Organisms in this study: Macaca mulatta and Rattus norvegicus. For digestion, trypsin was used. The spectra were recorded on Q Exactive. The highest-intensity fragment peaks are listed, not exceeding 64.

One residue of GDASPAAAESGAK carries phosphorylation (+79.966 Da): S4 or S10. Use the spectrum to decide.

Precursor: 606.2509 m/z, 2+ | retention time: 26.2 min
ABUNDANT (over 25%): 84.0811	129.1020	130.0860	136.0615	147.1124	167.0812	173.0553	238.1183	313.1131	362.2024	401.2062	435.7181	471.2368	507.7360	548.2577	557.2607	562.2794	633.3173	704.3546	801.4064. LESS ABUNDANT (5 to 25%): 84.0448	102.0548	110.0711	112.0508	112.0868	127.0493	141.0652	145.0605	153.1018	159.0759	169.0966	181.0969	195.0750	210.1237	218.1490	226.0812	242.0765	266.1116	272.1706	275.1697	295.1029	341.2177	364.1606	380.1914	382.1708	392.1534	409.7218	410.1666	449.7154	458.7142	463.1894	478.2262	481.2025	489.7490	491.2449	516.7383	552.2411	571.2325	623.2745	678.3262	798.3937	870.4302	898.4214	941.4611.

Localized to S4: GDAS[Phospho]PAAAESGAK. Take y7 at 633.3173, y8 at 704.3546 and y9 at 801.4064: this evidence fits S4 and not S10.

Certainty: near certain
Identified fragments:
* 84.04 = Imm-E-H2O
* 84.08 = Imm-K-NH3
* 102.05 = Imm-E
* 129.10 = y1-H2O
* 130.09 = y1-NH3
* 145.06 = a2
* 147.11 = y1
* 169.10 = int PA
* 173.06 = b2
* 218.15 = y2
* 226.08 = b3-H2O
* 275.17 = y3
* 313.11 = b4-H3PO4
* 362.20 = y4
* 401.21 = y9++
* 410.17 = b5-H3PO4
* 435.72 = y10-H3PO4++
* 471.24 = y11-H3PO4++
* 481.20 = b6-H3PO4
* 491.24 = y5
* 552.24 = b7-H3PO4
* 557.26 = precursor-H3PO4++
* 562.28 = y6
* 623.27 = b8-H3PO4
* 633.32 = y7
* 704.35 = y8
* 801.41 = y9
* 870.43 = y10-H3PO4
* 941.46 = y11-H3PO4